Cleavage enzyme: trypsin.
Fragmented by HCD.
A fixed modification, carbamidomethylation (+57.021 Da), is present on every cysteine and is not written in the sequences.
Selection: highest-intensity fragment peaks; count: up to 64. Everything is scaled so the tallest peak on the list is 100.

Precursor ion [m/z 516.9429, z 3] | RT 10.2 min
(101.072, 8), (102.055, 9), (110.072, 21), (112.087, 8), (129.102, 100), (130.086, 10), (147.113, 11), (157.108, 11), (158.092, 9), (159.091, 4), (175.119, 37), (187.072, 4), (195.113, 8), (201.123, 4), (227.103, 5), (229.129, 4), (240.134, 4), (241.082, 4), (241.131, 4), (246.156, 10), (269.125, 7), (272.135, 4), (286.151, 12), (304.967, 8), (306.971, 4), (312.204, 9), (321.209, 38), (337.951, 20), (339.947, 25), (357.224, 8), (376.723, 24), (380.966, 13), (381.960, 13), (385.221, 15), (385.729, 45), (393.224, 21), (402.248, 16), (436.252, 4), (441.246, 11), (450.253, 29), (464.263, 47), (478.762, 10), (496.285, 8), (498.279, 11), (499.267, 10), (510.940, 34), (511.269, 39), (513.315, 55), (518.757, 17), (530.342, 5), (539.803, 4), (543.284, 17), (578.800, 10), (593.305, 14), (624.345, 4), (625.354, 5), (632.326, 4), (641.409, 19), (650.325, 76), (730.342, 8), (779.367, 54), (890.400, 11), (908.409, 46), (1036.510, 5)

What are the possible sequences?
REVKKEEGEAFAR (prob. 0.99)

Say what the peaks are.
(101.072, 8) ?, (102.055, 9) immonium E, (110.072, 21) ?, (112.087, 8) immonium R-NH3, (129.102, 100) ?, (130.086, 10) ?, (147.113, 11) ?, (157.108, 11) y1-H2O, (158.092, 9) y1-NH3, (159.091, 4) ?, (175.119, 37) y1, (187.072, 4) int. EG, (195.113, 8) ?, (201.123, 4) ?, (227.103, 5) ?, (229.129, 4) y2-NH3, (240.134, 4) ?, (241.082, 4) ?, (241.131, 4) ?, (246.156, 10) y2, (269.125, 7) b2-NH3, (272.135, 4) ?, (286.151, 12) b2, (304.967, 8) ?, (306.971, 4) ?, (312.204, 9) b5-H2O++, (321.209, 38) b5++, (337.951, 20) ?, (339.947, 25) ?, (357.224, 8) a3, (376.723, 24) b6-H2O++, (380.966, 13) ?, (381.960, 13) ?, (385.221, 15) b3, (385.729, 45) b6++, (393.224, 21) y3, (402.248, 16) ?, (436.252, 4) ?, (441.246, 11) b7-H2O++, (450.253, 29) b7++, (464.263, 47) y4, (478.762, 10) b8++, (496.285, 8) b4-NH3, (498.279, 11) ?, (499.267, 10) ?, (510.940, 34) precursor-H2O+++, (511.269, 39) precursor-NH3+++, (513.315, 55) b4, (518.757, 17) y9++, (530.342, 5) ?, (539.803, 4) ?, (543.284, 17) b9++, (578.800, 10) b10++, (593.305, 14) y5, (624.345, 4) ?, (625.354, 5) ?, (632.326, 4) ?, (641.409, 19) b5, (650.325, 76) y6, (730.342, 8) ?, (779.367, 54) y7, (890.400, 11) y8-H2O, (908.409, 46) y8, (1036.510, 5) y9

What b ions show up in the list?
b2, b3, b4, b5, b6, b7, b8, b9 and b10.

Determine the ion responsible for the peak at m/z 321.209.
mz=321.209; ion=b5++; description=the first 5 residues (REVKK), charge 2+

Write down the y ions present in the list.
y1, y2, y3, y4, y5, y6, y7, y8 and y9.

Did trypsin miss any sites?
3: after R1, K4 and K5.